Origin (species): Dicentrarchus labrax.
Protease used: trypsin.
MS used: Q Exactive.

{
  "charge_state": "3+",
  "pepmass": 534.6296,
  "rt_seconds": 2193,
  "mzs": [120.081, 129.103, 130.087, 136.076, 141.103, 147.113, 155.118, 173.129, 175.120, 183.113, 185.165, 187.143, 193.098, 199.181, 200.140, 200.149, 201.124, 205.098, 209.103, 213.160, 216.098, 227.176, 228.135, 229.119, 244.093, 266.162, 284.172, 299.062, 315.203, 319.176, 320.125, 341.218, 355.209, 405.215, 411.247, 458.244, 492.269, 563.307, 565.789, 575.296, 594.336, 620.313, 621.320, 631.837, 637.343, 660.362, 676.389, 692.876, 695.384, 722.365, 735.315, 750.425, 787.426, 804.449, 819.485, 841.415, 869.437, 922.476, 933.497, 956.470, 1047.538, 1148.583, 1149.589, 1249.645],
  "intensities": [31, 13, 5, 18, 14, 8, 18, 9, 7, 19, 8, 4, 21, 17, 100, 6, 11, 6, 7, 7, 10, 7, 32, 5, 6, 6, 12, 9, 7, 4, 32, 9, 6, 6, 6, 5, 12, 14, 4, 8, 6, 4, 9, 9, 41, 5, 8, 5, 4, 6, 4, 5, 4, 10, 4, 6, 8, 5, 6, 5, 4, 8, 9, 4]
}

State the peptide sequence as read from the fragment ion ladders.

Precursor: m/z 534.6296; charge: 3+; neutral mass: 1600.867 Da.

y ions, from the C-terminus, starting at water plus a proton (19.018):
y1 147.113: +128.095 = K
y2 284.172: +137.059 = H
y3 355.209: +71.037 = A
y4 492.269: +137.060 = H
y5 563.307: +71.038 = A
y6 676.389: +113.082 = L/I
y7 804.449: +128.060 = Q
y8 933.497: +129.048 = E
y9 1047.538: +114.041 = N
y10 1148.583: +101.045 = T
MH+ - last y ion: 453.29 = an unassigned stretch

b ladder, read from the N-terminal end, beginning with a proton (1.007):
b2 228.135: +227.128 = a gap (could be A + R, or L/I + N, or Q + V, in either order)
b3 341.218: +113.083 = L/I

Between the cleavages of b 341.218 and y 1148.583, by the precursor mass: 113.08 = L/I

Sequence with mass gaps: <gap 227.128>LLTNEQLAHAHK. Any L could be I.

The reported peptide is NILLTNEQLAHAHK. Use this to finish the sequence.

227.128: NI, 227.127 by calculation
The peptide's calculated mass is 1600.869 Da.

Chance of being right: 99%
Assignments: 147.11 = y1+ +K, 284.17 = y2+ +H, 355.21 = y3+ +A, 492.27 = y4+ +H, 563.31 = y5+ +A, 676.39 = y6+ +L, 804.45 = y7+ +Q, 933.50 = y8+ +E, 1047.54 = y9+ +N, 1148.58 = y10+ +T, 228.14 = b2+ +NI, 341.22 = b3+ +L, 129.10 = y1-H2O+, 130.09 = y1-NH3+, 266.16 = y2-H2O+, 787.43 = y7-NH3+, 458.24 = y8-H2O++, 565.79 = y10-H2O++, 200.14 = a2+, 1149.59 = y10+ 13C